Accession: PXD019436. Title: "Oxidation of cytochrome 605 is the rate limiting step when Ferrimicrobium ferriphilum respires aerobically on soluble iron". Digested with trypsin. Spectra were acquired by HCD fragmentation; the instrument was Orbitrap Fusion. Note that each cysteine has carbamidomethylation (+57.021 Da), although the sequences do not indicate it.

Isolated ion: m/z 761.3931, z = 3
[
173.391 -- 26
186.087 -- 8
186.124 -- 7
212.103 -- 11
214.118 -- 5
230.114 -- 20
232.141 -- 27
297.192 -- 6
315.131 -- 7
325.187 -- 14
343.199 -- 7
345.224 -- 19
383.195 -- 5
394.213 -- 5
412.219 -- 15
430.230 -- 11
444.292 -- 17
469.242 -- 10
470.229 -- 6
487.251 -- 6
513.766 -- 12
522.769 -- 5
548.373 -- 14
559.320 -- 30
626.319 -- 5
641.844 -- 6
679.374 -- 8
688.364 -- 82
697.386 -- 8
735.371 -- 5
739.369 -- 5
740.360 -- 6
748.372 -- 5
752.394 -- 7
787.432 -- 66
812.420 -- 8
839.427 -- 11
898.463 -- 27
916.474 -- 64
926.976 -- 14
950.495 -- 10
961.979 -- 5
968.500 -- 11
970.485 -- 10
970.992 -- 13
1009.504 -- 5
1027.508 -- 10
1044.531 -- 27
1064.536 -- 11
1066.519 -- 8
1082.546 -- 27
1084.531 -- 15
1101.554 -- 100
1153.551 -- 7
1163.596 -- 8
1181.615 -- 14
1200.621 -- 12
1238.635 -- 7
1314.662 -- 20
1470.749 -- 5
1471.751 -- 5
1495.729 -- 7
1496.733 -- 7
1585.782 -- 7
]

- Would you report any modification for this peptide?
  No modification to report.

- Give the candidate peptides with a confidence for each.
  GATLSGPIDGVNVGQEVEDVLGR
Confidence in the match: high

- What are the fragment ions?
  232.141 → y2
345.224 → y3
444.292 → y4
559.320 → y5
688.364 → y6
787.432 → y7
916.474 → y8
1044.531 → y9
522.769 → y9^2
1101.554 → y10
1200.621 → y11
1314.662 → y12
1470.749 → y14
1585.782 → y15
898.463 → y17^2
926.976 → y18^2
970.485 → y19^2
230.114 → b3
343.199 → b4
430.230 → b5
487.251 → b6
697.386 → b8
812.420 → b9
968.500 → b11
1082.546 → b12
1181.615 → b13
1238.635 → b14
1495.729 → b16
1027.508 → y9-NH3
513.766 → y9-H2O^2
1084.531 → y10-NH3
961.979 → y19-NH3^2
212.103 → b3-H2O
325.187 → b4-H2O
412.219 → b5-H2O
469.242 → b6-H2O
679.374 → b8-H2O
950.495 → b11-H2O
1064.536 → b12-H2O
1163.596 → b13-H2O
186.087 → GQ internal
186.124 → VN-CO internal
214.118 → VN internal
315.131 → GQE internal
383.195 → GPID internal
970.992 → y19^2+i
1471.751 → y14+i
1496.733 → b16+i

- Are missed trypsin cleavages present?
  No site was missed.

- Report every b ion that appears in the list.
  b3, b4, b5, b6, b8, b9, b11, b12, b13, b14 and b16.

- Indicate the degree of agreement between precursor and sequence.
  The calculated m/z equals 761.3923; accordingly, the error equals +1.1 ppm.

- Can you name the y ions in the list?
  y2, y3, y4, y5, y6, y7, y8, y9, y10, y11, y12, y14, y15, y17, y18 and y19.